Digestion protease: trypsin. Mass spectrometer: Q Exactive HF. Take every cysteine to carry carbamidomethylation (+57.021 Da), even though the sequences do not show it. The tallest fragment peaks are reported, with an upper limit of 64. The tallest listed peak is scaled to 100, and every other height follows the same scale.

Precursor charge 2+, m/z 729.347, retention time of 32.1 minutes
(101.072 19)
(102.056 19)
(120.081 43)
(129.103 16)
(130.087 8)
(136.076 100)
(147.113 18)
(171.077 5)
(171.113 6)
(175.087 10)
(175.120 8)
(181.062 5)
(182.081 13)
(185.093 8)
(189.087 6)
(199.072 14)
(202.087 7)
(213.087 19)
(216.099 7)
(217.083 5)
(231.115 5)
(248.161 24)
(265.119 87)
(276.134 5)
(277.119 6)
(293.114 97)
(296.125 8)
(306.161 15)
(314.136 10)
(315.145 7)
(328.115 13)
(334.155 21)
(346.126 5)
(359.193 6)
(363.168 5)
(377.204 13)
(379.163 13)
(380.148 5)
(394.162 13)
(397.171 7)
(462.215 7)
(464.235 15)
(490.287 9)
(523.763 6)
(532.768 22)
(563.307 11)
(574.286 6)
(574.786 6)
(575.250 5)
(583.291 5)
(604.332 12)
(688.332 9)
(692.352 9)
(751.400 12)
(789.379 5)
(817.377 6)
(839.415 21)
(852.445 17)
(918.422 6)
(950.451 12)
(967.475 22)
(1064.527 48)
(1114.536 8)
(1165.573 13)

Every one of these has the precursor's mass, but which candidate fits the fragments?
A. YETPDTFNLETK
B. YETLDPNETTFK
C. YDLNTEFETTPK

Option: A; peptide: YETPDTFNLETK.

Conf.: 99%
Marked peaks:
ion	m/z
immonium E	102.06
immonium F	120.08
y1-18	129.10
y1-17	130.09
immonium Y	136.08
y1	147.11
internal PD-28	185.09
internal DT-28	189.09
internal DT-18	199.07
internal PD	213.09
internal DT	217.08
y2	248.16
a2	265.12
b2	293.11
internal TPD-18	296.13
internal TPD	314.14
y3-18	359.19
internal TFN	363.17
y3	377.20
b3	394.16
y4	490.29
y9-18^2	523.76
y9^2	532.77
y10-18^2	574.29
y10-18^2 M+1	574.79
internal PDTFN	575.25
y10^2	583.29
y5	604.33
internal PDTFNL	688.33
y6	751.40
y7	852.45
y8-17	950.45
y8	967.48
y9	1064.53
y10	1165.57